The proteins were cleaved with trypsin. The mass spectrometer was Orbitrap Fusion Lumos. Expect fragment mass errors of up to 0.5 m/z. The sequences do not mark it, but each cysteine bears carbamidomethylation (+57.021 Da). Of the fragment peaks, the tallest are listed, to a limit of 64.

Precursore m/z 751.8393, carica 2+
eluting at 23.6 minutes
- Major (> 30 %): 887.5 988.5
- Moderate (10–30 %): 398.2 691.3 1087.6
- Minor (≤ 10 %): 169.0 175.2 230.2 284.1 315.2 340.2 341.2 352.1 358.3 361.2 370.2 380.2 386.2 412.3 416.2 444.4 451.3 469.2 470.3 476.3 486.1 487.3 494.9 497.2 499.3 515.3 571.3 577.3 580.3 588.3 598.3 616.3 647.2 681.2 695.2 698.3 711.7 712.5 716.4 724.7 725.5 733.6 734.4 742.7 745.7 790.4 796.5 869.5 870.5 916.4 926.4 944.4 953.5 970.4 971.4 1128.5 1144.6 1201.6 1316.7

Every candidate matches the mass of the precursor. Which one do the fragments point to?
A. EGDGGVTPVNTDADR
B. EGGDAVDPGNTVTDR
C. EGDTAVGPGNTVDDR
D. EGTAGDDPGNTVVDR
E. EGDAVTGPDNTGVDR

A

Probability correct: 99%
Matched peaks:
| m/z | ion |
|---|---|
| 175.2 | y1 |
| 284.1 | b3-H2O |
| 341.2 | b4-H2O |
| 361.2 | y3 |
| 398.2 | b5-H2O |
| 416.2 | b5 |
| 444.4 | y8++ |
| 476.3 | y4 |
| 487.3 | a6 |
| 494.9 | y9++ |
| 497.2 | b6-H2O |
| 515.3 | b6 |
| 577.3 | y5 |
| 588.3 | a7 |
| 598.3 | b7-H2O |
| 616.3 | b7 |
| 691.3 | y6 |
| 790.4 | y7 |
| 869.5 | y8-H2O |
| 887.5 | y8 |
| 926.4 | b10 |
| 970.4 | y9-H2O |
| 988.5 | y9 |
| 1087.6 | y10 |
| 1144.6 | y11 |
| 1201.6 | y12 |